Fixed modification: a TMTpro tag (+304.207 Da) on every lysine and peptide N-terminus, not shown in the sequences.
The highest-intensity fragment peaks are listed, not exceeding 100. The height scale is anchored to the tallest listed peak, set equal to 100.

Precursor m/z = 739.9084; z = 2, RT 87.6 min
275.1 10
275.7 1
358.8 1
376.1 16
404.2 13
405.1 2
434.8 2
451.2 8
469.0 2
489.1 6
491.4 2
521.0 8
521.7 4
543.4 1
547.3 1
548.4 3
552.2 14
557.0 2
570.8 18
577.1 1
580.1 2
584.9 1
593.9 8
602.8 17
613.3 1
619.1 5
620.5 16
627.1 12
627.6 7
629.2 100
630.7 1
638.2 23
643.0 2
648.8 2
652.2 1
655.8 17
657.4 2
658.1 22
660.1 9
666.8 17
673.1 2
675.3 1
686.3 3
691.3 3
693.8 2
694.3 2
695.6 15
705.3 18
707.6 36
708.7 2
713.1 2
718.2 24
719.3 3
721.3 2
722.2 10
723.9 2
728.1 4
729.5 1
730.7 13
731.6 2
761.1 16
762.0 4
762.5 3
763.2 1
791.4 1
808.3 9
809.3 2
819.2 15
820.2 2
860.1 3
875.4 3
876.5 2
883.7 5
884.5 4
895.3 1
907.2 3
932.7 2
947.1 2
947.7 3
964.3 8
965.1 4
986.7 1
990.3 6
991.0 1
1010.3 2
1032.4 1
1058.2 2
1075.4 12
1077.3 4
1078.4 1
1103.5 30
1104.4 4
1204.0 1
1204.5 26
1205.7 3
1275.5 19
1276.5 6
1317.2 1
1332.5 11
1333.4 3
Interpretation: VSQVTGNLTAGQ
Match probability: 99%
Mods: only the fixed ones; Mass error: -2.6 ppm; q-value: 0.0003; Residues the ladder does not order: S2-Q3, G6-N7
Explained peaks: y3 +AGQ (275.1), y5 +LT (489.1), y7 +GN (660.1), y8 +T (761.1), y9 +V (860.1), y11 +SQ (1075.4), b1 +V (404.2), b3 +SQ (619.1), b4 +V (718.2), b5 +T (819.2), b7 +GN (990.3), b8 +L (1103.5), b9 +T (1204.5), b10 +A (1275.5), b11 +G (1332.5), y4 or a1 (376.1), p-H2O++ (730.7), b1 13C (405.1), b4 13C (719.3), y8 13C (762.0), b5 13C (820.2), b8 13C (1104.4), b9 13C (1205.7), b10 13C (1276.5), b11 13C (1333.4)

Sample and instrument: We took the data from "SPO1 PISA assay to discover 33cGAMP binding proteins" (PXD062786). The sample is from Bacillus phage SPO1. Sample details: material: phage-infected cell lysate; extract: soluble protein after heat treatment (PISA); multiplexed conditions: buffer control, 3′3′-cGAMP 200 µM, 3′3′-cGG 200 µM; heat gradient 48–58 °C. Enzyme: trypsin. Fragmentation was carried out by CID, with Orbitrap Eclipse as the instrument. MS2 resolution: low (0.5 m/z tolerance).